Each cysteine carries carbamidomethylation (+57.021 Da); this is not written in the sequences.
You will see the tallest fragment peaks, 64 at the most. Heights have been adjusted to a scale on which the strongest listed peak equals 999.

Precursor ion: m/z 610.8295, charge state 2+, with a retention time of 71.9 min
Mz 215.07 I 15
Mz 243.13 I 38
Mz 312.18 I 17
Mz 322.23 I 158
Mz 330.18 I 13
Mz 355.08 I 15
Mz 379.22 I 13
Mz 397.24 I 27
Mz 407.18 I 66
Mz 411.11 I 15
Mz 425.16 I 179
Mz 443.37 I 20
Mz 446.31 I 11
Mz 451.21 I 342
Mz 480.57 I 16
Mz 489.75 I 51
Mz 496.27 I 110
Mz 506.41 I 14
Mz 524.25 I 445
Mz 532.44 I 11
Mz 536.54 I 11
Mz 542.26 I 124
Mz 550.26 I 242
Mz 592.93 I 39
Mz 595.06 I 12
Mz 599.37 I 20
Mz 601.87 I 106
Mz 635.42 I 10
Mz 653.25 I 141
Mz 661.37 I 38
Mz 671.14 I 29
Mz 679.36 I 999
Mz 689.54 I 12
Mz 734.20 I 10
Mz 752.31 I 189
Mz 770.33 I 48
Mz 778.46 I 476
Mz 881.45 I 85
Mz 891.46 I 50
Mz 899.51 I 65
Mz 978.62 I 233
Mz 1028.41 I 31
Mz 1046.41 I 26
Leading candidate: ELSLVEVEFR (very strong)
Elemental formula: C55H89N13O18
Matched intensity: 90%
Bonds covered: 8 of 9
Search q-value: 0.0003
Order not fixed by the main ion series: E1-L2
Marked peaks: 679.36 [y5+], 778.46 [y6+], 524.25 [b5-H2O+], 451.21 [y3+], 550.26 [y4+], 978.62 [y8+], 752.31 [b7-H2O+], 425.16 [b4-H2O+], 322.23 [y2+], 653.25 [b6-H2O+], 542.26 [b5+], 601.87 [precursor-H2O++], 881.45 [b8-H2O+], 899.51 [b8+], 489.75 [y8++], 891.46 [y7+], 770.33 [b7+], 661.37 [y5-H2O+], 243.13 [b2+], 1028.41 [b9-H2O+], 1046.41 [b9+], 443.37 [b4+], 312.18 [b3-H2O+], 330.18 [b3+]

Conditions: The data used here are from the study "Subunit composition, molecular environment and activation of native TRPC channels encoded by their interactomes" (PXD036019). The study covers Mus musculus and Rattus norvegicus. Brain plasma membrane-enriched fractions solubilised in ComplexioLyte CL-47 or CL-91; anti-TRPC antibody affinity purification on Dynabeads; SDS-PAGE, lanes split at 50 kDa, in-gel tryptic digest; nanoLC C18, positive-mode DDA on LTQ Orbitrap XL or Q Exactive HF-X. Conditions of this sample: material: brain plasma membrane-enriched fraction; extract: solubilised in ComplexioLyte CL-91. The digesting enzyme was trypsin. MS2 resolution: low (0.5 m/z tolerance).